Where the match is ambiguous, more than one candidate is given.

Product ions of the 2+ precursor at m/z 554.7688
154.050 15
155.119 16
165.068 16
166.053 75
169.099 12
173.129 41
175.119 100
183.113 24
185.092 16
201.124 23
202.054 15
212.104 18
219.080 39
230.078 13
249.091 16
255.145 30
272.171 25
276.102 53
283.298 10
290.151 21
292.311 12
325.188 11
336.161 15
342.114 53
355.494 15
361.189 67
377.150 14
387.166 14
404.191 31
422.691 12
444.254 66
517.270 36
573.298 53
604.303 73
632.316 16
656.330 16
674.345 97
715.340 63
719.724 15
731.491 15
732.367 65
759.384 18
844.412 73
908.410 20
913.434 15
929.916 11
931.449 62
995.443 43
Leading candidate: ISSM[Oxidation]TETAPR
P(correct): 0.99
Molecular formula: C44H77N13O18S | Monoisotopic mass: 1107.5230 Da | Precursor error: +0.0 ppm | Share of listed intensity explained: 43% | Backbone bonds with an ion: 7 of 9 | Protein: Isoform 4 of Host cell factor 1 (HCFC1, P51610-4) | Species: Homo sapiens | Residues the ladder does not order: S3-M4, T7-A8
Peaks accounted for: {"a2": 173.129, "y1": 175.119, "b2-H2O": 183.113, "b2": 201.124, "y2-NH3": 255.145, "y2": 272.171, "y4": 444.254, "y5": 573.298, "y6-H2O": 656.330, "y6": 674.345, "y8-CH4SO": 844.412, "y8": 908.410, "y9-CH4SO": 931.449, "y9": 995.443}

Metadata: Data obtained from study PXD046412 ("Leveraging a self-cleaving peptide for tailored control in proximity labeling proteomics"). Organism(s): Homo sapiens. Recorded for this sample: material: cells; extract: streptavidin pull-down of biotinylated proteins. The protease used was trypsin. Data acquired on Q Exactive HF. Fragment m/z values are singly charged equivalents where a charge could be assigned, and as recorded otherwise.